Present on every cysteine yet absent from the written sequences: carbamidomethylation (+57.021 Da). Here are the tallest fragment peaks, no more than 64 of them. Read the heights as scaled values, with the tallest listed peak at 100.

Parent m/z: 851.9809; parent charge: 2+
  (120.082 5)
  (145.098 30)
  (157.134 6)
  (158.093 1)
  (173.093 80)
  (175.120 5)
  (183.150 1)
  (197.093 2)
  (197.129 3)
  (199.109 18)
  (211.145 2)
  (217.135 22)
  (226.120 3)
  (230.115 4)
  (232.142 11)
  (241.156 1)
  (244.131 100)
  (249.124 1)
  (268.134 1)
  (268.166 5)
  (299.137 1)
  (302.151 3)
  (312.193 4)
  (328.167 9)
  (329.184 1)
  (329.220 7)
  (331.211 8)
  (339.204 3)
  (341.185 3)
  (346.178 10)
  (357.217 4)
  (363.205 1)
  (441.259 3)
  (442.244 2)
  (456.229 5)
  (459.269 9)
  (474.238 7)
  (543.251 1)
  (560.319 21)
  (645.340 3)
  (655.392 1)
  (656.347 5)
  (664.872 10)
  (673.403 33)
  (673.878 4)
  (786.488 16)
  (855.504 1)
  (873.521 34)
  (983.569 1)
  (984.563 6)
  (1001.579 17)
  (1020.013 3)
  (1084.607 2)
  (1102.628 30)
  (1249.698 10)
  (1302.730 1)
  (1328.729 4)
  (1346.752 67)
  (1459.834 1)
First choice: TAALPFTQSILTQVGR (very high)
Molecular formula: C76H127N21O23 | Calculated mass: 1701.9414 Da | Precursor mass error: +3.4 ppm | Matched intensity: 85% | Bonds covered: 14 of 15 | From protein: TBC1 domain family member 25 (TBC1D25, Q3MII6) | Residues: 160-175 | Species: Homo sapiens | Stretches of unproven order: T1-A2
Peak labels: b3 at 244.131, b2 at 173.093, y12 at 1346.752, y8 at 873.521, y6 at 673.403, a2 at 145.098, y10 at 1102.628, y5 at 560.319, y9 at 1001.579, y7 at 786.488, y2 at 232.142, y11 at 1249.698, int PFT at 346.178, y12-H2O^2 at 664.872, int PFT-H2O at 328.167, y4 at 459.269, y3 at 331.211, a4 at 329.220, int PFTQ at 474.238, F immonium at 120.082, y1 at 175.120, b4 at 357.217, y12-H2O at 1328.729, int TQ at 230.115, y12^2 at 673.878, b4-H2O at 339.204, b3-H2O at 226.120, y4-H2O at 441.259, int LP at 211.145, y4-NH3 at 442.244, y8-H2O at 855.504, int LP-CO at 183.150, int FT at 249.124, y1-NH3 at 158.093, y13 at 1459.834, int QSI at 329.184, y9-H2O at 983.569, y6-H2O at 655.392

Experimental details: The biological source of the sample is Homo sapiens. Fragmentation was carried out by HCD.